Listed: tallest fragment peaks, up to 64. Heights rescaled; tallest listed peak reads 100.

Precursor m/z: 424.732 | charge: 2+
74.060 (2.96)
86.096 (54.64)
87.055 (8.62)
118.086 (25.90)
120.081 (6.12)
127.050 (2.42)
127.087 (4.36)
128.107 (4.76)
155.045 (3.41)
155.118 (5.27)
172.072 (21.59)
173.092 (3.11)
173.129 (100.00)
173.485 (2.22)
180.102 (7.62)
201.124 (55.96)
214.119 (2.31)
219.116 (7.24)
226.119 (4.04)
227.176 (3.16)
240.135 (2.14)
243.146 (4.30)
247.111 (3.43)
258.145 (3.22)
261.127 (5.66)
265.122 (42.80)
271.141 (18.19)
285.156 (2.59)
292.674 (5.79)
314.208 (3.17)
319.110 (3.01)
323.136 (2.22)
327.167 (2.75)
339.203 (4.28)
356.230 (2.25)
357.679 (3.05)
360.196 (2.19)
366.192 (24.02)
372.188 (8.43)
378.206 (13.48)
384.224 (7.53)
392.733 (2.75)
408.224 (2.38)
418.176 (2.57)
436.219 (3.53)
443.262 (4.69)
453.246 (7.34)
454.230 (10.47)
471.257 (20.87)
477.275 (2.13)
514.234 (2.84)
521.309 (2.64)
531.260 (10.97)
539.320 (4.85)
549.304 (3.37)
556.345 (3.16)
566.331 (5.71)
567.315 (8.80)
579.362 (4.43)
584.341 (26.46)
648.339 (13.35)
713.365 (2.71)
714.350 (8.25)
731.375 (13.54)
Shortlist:
1. SLGNVIM[+15.9949]V [0.98]
PTMs: oxidation on M7
Chemical formula: C36H65N9O12S
Theoretical neutral mass: 847.4473 Da
Share of listed intensity explained: 78%
Species: Homo sapiens
Interpreted peaks: a2 at 173.129; b2 at 201.124; Imm-L/I at 86.096; y2 at 265.122; b6 at 584.341; y1 at 118.086; int(GN) at 172.072; b5 at 471.257; int(GNV) at 271.141; b7 at 731.375; y3 at 378.206; y6 at 648.339; b5-NH3 at 454.230; b6-NH3 at 567.315; Imm-N at 87.055; b4 at 372.188; b7-NH3 at 714.350; int(LGNV) at 384.224; b5-H2O at 453.246; b6-H2O at 566.331; int(IM[+15.9949]) at 261.127; a5 at 443.262; y2-H2O at 247.111; b3 at 258.145; y3-CH4SO at 314.208; a6 at 556.345; p-CH4SO++ at 392.733; b7-H2O at 713.365; int(LGN) at 285.156; int(NV) at 214.119; y3-H2O at 360.196; b3-H2O at 240.135; y4 at 477.275

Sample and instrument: The origin of the sample is Homo sapiens. Sample conditions: run type: fraction series; strain: SK-N-MC expressing HLA-A*02:01; material: cells; health: Ewing sarcoma; treatment: interferon gamma; dose: 100 IU/mL; time: 24 h; extract: HLA class I peptides (bb7.2 immunoprecipitation); fraction: 4. Peptides analyzed as is, no protease digest. MS2 spectra: HCD, acquired on Orbitrap Fusion.